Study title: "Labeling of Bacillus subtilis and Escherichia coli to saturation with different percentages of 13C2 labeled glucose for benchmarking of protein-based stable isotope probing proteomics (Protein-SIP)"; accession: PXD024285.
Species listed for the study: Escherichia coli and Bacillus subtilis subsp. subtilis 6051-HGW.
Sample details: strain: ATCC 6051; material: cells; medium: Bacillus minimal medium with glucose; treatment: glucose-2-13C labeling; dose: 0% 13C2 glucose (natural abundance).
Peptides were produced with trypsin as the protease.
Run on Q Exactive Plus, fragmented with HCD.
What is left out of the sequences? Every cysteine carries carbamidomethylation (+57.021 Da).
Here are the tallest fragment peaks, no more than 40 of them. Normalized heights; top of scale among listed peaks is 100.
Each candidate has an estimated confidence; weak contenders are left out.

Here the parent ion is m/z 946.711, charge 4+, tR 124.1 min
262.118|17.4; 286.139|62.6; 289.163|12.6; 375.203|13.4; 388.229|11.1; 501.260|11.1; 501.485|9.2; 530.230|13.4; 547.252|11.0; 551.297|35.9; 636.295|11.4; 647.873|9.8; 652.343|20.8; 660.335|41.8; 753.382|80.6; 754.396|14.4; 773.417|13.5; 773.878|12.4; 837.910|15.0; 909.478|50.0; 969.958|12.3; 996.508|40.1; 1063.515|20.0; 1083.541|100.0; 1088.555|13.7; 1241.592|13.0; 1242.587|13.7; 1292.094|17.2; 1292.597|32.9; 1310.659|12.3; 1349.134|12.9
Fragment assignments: {"y2": 289.163, "y3": 388.229, "y4": 551.297, "y5": 652.343, "y6": 753.382, "y8": 909.478, "y9": 996.508, "y10": 1083.541, "y12": 1310.659, "y14^2+": 773.878, "y16^2+": 837.910, "y18^2+": 969.958, "y24^2+": 1241.592, "y25^2+": 1292.094, "b3": 286.139, "b5": 547.252, "b6": 660.335, "b7": 773.417, "b10": 1088.555, "b5-NH3": 530.230, "internal FN": 262.118, "internal FNI": 375.203, "y25^2+ M+1": 1292.597}
Match: DAVFNIISEVITGDNASVTYGAVDNLSSGVTTYVNR with a sodium ion in place of a proton (+21.982 Da); the site is not settled (90%)
Measured neutral mass: 3782.815 Da